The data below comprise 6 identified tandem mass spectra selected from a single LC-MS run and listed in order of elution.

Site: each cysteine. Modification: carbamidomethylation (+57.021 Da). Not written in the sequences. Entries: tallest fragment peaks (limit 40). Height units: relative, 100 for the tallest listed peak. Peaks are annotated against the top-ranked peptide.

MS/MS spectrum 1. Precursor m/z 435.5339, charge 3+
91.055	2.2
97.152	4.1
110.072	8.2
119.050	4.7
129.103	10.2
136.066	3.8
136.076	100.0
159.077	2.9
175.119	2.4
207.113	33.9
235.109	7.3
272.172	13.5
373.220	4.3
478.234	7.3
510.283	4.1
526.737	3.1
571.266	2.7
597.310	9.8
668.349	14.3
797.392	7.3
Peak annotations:
110.07	immonium H
136.08	immonium Y
159.08	int(GT)
175.12	y_1
207.11	a_2
235.11	b_2
272.17	y_2
373.22	y_3
478.23	y_9^2
510.28	y_4
526.74	y_10-18^2
571.27	y_11^2
597.31	y_5
668.35	y_6
797.39	y_7
Candidates: {"YADGTEASHTPR": "99%"}
Explained intensity: 90% | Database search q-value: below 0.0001

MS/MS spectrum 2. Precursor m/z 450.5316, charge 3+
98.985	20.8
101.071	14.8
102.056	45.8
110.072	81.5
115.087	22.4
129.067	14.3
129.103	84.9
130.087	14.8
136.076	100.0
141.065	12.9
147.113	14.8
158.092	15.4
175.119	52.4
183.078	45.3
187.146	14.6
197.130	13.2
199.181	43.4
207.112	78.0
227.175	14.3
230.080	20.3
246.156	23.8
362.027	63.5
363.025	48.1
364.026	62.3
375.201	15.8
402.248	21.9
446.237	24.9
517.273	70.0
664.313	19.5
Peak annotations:
102.06	immonium E
141.07	b_2-18
158.09	y_1-17
175.12	y_1
246.16	y_2
375.20	y_3
446.24	y_4
517.27	y_5
Candidates: {"TGTEAEDEAAEAR": "90%"}
Explained intensity: 24% | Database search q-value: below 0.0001

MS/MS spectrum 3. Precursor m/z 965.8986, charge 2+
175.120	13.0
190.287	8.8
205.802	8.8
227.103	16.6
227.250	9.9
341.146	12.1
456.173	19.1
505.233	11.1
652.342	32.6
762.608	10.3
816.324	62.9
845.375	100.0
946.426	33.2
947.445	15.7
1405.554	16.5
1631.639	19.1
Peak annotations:
175.12	y_1
227.10	int(PE)
341.15	int(PEN)
456.17	int(PEND)
505.23	y_5
816.32	y_15^2
845.38	y_8
946.43	y_9
1405.55	y_13
1631.64	y_15
Candidates: {"ADIPENDDDTPENGGSER": "90%"}
Explained intensity: 78% | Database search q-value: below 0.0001

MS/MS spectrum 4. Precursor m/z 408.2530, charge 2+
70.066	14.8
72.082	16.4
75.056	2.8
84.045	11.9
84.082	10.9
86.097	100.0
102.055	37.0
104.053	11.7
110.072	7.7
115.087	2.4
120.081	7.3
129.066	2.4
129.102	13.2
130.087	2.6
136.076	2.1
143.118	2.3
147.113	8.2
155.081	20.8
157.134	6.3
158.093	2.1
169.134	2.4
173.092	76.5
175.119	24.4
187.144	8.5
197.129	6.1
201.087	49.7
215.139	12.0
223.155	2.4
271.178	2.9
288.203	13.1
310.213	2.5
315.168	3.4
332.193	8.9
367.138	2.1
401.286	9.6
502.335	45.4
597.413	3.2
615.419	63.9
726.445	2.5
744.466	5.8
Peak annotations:
84.05	immonium E-18
86.10	immonium L/I
102.06	immonium E
158.09	y_1-17
173.09	a_2
175.12	y_1
187.14	int(LT-28)
197.13	int(LT-18)
201.09	b_2
215.14	int(LT)
271.18	y_2-17
288.20	y_2
401.29	y_3
502.34	y_4
597.41	y_5-18
615.42	y_5
726.45	y_6-18
744.47	y_6
Candidates: {"AELTLLR": "99%"}
Explained intensity: 76% | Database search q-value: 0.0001

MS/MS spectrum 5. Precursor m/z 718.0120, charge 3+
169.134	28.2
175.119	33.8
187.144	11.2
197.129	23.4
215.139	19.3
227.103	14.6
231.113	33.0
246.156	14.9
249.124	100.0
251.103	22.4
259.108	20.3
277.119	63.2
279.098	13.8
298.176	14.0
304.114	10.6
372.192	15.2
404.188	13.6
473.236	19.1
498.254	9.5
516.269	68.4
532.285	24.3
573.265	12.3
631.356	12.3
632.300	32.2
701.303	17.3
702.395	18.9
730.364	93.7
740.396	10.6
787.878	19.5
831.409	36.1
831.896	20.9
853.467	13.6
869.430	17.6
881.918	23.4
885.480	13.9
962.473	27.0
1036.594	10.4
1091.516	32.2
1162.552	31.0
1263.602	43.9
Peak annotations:
169.13	int(PV-28)
175.12	y_1
187.14	int(LT-28)
197.13	int(PV)
215.14	int(LT)
249.12	a_2
259.11	b_2-18
277.12	b_2
298.18	int(PVT)
304.11	int(TSD)
372.19	b_3-18
404.19	y_3
473.24	b_4-18
498.25	int(PVTAE)
532.29	y_4
573.27	y_10-17^2
631.36	y_5
632.30	y_11^2
702.40	y_6
730.36	y_13^2
787.88	y_14^2
881.92	y_16^2
962.47	y_8
1091.52	y_9
1162.55	y_10
1263.60	y_11
Candidates: {"EFLTSDPVTAEMEAVKNDR": "99%"}
Explained intensity: 71% | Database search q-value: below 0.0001

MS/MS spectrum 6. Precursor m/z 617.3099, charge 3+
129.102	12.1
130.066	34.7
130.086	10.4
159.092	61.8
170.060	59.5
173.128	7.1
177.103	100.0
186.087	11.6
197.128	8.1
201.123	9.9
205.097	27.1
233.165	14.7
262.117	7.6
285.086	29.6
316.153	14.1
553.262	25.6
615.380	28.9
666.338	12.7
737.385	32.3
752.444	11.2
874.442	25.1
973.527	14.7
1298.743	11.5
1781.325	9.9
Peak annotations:
129.10	y_1-18
130.09	y_1-17
159.09	immonium W
316.15	int(DSL)
553.26	y_5
666.34	y_6
737.39	y_7
874.44	y_8
Candidates: {"WDSLDFIVHAIGFSDK": "90%"}
Explained intensity: 33% | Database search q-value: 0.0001

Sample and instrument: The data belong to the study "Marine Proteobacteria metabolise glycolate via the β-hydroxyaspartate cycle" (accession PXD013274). Sample: Paracoccus denitrificans PD1222. Sample details: strain: PD1222; material: cells; time: mid-exponential phase; extract: SDS lysate, tryptic peptides (SP3). enzyme=trypsin. The mass spectrometer was Q Exactive.